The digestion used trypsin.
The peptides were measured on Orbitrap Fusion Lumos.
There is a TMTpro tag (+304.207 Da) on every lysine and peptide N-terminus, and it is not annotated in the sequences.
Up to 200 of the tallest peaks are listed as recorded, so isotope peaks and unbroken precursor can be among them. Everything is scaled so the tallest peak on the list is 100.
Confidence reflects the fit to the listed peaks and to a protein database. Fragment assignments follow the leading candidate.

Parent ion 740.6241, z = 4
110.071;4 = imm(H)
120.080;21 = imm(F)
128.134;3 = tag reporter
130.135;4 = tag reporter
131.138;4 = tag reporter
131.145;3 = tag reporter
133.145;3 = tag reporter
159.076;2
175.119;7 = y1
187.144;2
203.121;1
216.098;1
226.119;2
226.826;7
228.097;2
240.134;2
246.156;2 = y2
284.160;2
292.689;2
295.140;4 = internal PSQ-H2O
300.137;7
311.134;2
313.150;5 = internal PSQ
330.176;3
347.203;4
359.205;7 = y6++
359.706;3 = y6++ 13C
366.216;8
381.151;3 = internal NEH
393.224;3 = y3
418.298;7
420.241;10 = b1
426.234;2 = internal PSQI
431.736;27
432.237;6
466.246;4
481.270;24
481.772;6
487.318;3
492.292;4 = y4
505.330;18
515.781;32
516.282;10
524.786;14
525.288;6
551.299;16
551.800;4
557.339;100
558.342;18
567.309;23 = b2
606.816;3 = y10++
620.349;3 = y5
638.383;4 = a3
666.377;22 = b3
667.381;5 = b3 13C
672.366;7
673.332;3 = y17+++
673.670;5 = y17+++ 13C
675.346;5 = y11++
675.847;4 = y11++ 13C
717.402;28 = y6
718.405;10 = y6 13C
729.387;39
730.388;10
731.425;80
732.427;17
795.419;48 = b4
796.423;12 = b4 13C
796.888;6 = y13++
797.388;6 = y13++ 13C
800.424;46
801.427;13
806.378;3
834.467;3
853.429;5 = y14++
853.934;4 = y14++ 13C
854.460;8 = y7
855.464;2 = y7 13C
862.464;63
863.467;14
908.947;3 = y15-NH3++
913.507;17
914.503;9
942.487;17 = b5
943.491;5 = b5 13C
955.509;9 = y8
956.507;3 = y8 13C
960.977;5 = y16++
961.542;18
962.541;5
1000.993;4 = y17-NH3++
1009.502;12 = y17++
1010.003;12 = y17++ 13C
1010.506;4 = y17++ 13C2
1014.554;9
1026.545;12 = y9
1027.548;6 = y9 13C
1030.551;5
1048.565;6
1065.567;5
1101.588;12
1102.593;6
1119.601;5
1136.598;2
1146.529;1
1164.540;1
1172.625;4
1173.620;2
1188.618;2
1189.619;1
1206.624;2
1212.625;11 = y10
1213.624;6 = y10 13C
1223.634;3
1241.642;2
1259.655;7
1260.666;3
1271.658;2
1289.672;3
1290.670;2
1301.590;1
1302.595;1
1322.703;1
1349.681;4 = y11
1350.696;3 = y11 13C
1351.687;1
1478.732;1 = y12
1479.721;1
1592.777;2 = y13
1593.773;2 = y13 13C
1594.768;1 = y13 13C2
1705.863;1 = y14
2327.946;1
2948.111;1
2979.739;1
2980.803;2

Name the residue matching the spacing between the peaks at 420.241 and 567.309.
The step is 147.068; phenylalanine (F) has residue mass 147.068 and matches it.

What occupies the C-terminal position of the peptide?
R (arginine).

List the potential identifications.
DFVEFPSQINEHWATHPQVFAR, firm, 99%
Likely co-fragmented peptide: LSPEMVSASTLAGDPITAR/3 at m/z 740.73, with 347.20 -> y3, 505.33 -> b2, 557.34 -> y5, 672.37 -> y6, 729.39 -> y7, 731.43 -> b4, 800.42 -> y8, 862.46 -> b5, 913.51 -> y9, 1014.55 -> y10, 1048.57 -> b7, 1101.59 -> y11, 1119.60 -> b8, 1172.63 -> y12, 1259.66 -> y13